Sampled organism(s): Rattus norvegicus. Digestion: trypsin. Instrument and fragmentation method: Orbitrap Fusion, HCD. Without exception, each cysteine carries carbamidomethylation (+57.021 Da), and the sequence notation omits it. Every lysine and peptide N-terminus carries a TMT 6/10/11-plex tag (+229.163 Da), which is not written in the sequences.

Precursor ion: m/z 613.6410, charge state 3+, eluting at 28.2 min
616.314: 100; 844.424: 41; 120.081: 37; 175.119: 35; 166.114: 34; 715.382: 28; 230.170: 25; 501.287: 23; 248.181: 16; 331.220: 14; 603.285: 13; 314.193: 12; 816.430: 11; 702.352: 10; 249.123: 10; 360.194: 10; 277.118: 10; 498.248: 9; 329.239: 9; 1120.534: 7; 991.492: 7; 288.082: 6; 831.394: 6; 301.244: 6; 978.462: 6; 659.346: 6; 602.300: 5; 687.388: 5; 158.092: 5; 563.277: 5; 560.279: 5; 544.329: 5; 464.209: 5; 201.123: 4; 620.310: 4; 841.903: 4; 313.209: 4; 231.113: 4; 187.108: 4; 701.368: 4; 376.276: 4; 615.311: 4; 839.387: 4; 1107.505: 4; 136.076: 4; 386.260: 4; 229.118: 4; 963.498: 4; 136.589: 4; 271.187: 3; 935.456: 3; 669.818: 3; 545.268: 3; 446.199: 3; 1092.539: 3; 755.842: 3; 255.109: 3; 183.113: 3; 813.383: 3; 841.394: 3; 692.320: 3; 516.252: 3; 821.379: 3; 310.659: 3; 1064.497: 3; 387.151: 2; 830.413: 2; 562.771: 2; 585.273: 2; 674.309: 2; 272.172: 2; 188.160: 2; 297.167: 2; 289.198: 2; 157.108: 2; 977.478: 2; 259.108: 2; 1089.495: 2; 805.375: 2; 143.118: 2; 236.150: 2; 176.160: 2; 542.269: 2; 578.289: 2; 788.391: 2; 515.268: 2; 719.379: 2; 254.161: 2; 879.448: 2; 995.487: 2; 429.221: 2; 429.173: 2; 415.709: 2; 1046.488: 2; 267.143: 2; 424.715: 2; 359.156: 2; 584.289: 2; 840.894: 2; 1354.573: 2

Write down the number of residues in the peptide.
Residues: 14.

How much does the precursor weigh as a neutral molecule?
1837.901 Da, where the mass equals 3 times (m/z − 1.00728).

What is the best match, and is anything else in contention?
VGDDVEFEVSSDRR - secure, 99%

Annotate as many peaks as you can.
616.314 = b4 | 844.424 = b6 | 120.081 = imm. F | 175.119 = y1 | 166.114 = y2 2+ | 715.382 = b5 | 230.170 = whole tag | 501.287 = b3 | 331.220 = y2 | 603.285 = y5-NH3 | 314.193 = y2-NH3 | 816.430 = a6 | 702.352 = y6-NH3 | 249.123 = int EF-CO | 360.194 = y6 2+ | 277.118 = int EF | 498.248 = y8 2+ | 329.239 = b1 | 1120.534 = b8 | 991.492 = b7 | 288.082 = int GDD | 831.394 = y7-NH3 | 301.244 = a1 | 978.462 = y8-NH3 | 602.300 = y5-H2O | 687.388 = a5 | 158.092 = y1-NH3 | 201.123 = int VE-CO | 620.310 = y5 | 313.209 = y2-H2O | 187.108 = int VS | 701.368 = y6-H2O | 1107.505 = y9-NH3 | 386.260 = b2 | 229.118 = int VE | 963.498 = a7 | 669.818 = y11 2+ | 446.199 = int SSDR | 1092.539 = a8 | 755.842 = y13 2+ | 516.252 = y4-NH3 | 310.659 = y5 2+ | 387.151 = int GDDV | 830.413 = y7-H2O | 562.771 = y9 2+ | 157.108 = y1-H2O | 977.478 = y8-H2O | 259.108 = int EF-H2O | 515.268 = y4-H2O | 719.379 = y6 | 995.487 = y8 | 429.221 = y3-NH3 | 415.709 = y7-H2O 2+ | 267.143 = y4 2+ | 424.715 = y7 2+

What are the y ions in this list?
y1, y2, y4, y5, y6, y7, y8, y9, y11 and y13.

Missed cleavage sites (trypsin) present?
1, on the C-terminal side of R13.

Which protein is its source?
Cold shock domain-containing protein E1 (Csde1, P18395), residues 65 to 78; it is shared, with other genes numbering 1.